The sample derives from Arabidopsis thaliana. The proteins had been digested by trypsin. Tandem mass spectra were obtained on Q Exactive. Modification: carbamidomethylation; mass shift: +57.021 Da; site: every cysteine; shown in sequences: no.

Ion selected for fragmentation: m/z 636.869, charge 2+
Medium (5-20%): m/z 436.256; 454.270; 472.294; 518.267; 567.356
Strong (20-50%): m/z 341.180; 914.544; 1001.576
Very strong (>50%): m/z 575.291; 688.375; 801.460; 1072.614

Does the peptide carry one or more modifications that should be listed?
No, none to report.

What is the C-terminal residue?
It is arginine (R).

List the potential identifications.
* TRTILDTLSPR, 95%

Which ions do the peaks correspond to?
b4 472.29 | y6 688.38 | b7 801.46 | b8 914.54 | b9 1001.58

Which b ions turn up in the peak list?
b4, b7, b8 and b9.